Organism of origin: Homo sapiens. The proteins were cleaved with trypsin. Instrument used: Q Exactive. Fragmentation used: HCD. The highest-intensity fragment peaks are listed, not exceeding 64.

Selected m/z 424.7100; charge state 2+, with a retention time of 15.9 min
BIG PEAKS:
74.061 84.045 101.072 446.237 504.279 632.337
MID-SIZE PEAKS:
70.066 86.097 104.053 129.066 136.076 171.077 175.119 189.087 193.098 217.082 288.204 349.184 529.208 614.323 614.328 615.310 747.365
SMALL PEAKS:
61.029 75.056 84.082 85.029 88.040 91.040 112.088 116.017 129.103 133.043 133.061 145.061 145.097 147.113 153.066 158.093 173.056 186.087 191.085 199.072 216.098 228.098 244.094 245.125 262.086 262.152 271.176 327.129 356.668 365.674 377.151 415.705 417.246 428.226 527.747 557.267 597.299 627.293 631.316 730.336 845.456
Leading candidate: TDQSEIR
Confidence: 0.99
Molecular formula: C33H57N11O15 | Theoretical neutral mass: 847.4036 Da | Intensity explained: 57% | Backbone bonds with an ion: 6 of 6 | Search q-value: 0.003 | Protein's organism: Homo sapiens | Precursor neutral mass: 847.405 Da | Cleavage: one end was not made by the enzyme | Order taken from the database: none
Interpreted peaks: a1+ (74.061) | immonium E-H2O (84.045) | immonium L/I (86.097) | immonium D (88.040) | immonium Q (101.072) | immonium R-NH3 (112.088) | y1-NH3+ (158.093) | y1+ (175.119) | a2+ (189.087) | b2-H2O+ (199.072) | internal QS (216.098) | b2+ (217.082) | internal DQ (244.094) | y2-NH3+ (271.176) | y2+ (288.204) | b3-H2O+ (327.129) | y6-NH3++ (365.674) | p-H2O++ (415.705) | y3+ (417.246) | y4+ (504.279) | y5-H2O+ (614.328) | y5-NH3+ (615.310) | y5+ (632.337) | y6-NH3+ (730.336) | y6+ (747.365)